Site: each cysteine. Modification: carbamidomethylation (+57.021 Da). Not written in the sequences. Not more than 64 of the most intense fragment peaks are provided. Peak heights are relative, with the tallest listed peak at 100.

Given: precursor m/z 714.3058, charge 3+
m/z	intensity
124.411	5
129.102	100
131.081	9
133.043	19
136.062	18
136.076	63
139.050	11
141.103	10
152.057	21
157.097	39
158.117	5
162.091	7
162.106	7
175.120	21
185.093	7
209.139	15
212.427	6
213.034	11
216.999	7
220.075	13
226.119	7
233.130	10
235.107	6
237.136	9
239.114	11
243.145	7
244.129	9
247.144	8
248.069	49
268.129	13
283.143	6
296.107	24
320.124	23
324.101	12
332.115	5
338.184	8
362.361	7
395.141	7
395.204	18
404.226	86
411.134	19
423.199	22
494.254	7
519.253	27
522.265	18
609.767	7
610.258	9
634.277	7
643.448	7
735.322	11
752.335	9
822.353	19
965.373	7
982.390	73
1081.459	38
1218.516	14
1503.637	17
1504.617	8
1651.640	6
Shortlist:
- GVSCYAPSTHVCSTDDTGAR, 0.99
Modifications: only the fixed ones | Monoisotopic mass: 2139.8950 Da | Precursor error: +0.3 ppm | Bonds covered: 12 of 19 | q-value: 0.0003 | Species: Planoprotostelium fungivorum | Measured neutral mass: 2139.896 Da | Order taken from the database: G1-V2, C4-A6, C12-T14, T17-A19
Fragment ions: 129.10 = a2; 404.23 = y4; 982.39 = y9; 136.08 = imm. Y; 248.07 = internal SC; 157.10 = b2; 1081.46 = y10; 519.25 = y5; 296.11 = internal CY-CO; 423.20 = internal PSTH; 175.12 = y1; 822.35 = b8; 133.04 = imm. C(cam); 411.13 = internal SCY; 522.27 = internal PSTHV; 1503.64 = y14; 209.14 = internal HV-CO; 1218.52 = y11; 220.08 = internal SC-CO; 324.10 = internal CY; 239.11 = internal TH; 735.32 = b7; 752.34 = y14^2; 244.13 = b3; 237.14 = internal HV; 338.18 = internal THV; 395.14 = internal CYA; 609.77 = y11^2; 185.09 = internal PS; 226.12 = b3-H2O; 965.37 = y9-NH3; 634.28 = y6; 235.11 = internal YA

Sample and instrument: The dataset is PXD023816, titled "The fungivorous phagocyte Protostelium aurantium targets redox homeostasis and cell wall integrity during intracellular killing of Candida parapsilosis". The study covers Lodderomyces parapsilosis and Planoprotostelium fungivorum. Conditions of this sample: material: amoeba trophozoite cytoplasmic granules; medium: 2 mM phosphate buffer with Candida parapsilosis as food; extract: 2% acetic acid extract of membrane pellet, 10 kDa concentrated. Proteins were proteolysed with trypsin. Source instrument: Q Exactive HF.